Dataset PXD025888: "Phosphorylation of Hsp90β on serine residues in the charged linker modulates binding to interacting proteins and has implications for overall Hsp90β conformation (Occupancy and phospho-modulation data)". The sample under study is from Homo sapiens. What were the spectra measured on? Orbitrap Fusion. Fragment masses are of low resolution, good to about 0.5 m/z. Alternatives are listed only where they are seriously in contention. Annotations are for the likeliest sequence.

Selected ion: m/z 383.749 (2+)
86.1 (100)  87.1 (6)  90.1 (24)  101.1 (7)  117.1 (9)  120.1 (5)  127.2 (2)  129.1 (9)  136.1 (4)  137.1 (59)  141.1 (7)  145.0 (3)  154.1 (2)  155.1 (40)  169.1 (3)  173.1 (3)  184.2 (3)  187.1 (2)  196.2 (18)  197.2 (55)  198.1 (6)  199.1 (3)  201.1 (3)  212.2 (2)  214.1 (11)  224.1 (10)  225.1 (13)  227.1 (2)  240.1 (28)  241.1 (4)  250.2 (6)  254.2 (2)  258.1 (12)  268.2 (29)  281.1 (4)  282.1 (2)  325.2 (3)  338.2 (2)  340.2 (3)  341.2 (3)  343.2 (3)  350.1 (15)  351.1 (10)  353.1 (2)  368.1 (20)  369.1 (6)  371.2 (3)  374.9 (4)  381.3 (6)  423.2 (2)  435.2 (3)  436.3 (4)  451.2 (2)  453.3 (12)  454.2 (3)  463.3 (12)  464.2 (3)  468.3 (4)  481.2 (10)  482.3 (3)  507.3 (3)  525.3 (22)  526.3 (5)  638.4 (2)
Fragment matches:
mz,ion
155.1,y1
268.2,y2
381.3,y3
468.3,y4
525.3,y5
638.4,y6
137.1,y1-H2O
250.2,y2-H2O
451.2,y4-NH3
507.3,y5-H2O
224.1,b2-H2O
225.1,b2-NH3
281.1,b3-H2O
368.1,b4-H2O
481.2,b5-H2O
101.1,a1
214.1,a2
86.1,Imm-L/I
526.3,y5 isotope
Proposed sequence: QLGSILK(+8.01) (99%)
Mods: a heavy SILAC label on K7
Theoretical neutral mass: 765.4840 Da
Share of listed intensity explained: 53%
Backbone bonds with an ion: 6 of 6
Order taken from the database: none